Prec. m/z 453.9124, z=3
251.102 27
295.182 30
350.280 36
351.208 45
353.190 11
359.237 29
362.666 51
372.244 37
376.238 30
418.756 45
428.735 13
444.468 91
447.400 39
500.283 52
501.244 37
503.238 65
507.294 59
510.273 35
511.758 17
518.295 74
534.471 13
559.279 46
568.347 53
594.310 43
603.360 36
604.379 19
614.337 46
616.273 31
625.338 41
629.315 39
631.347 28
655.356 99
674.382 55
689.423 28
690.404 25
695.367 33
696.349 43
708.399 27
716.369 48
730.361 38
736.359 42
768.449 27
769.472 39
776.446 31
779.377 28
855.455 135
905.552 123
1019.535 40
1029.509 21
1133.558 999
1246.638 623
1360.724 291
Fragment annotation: y3 (518.30), y4 (655.36), y5 (768.45), y6 (855.46), y8 (1133.56), y9 (1246.64), y3-18 (500.28), int(YS) (251.10), int(YSLH) (501.24)
Candidate peptides:
1. LLDYSLHK(hib)ER (good)
Modified residues: hydroxyisobutyrylation on K8
Chemical formula: C61H98N16O19
Theoretical neutral mass: 1358.7194 Da
Precursor mass error: -3.0 ppm
Explained intensity: 52%
Protein match: Protein canopy homolog 3 (Cnpy3, Q9DAU1)

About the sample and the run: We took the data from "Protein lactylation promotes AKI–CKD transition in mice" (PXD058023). This one is from Mus musculus. The sample: material: kidney. Digestion was done with trypsin. These spectra were measured on timsTOF Pro. The peak lists were processed by MaxQuant, which moves fragments of known charge to their 1+ m/z.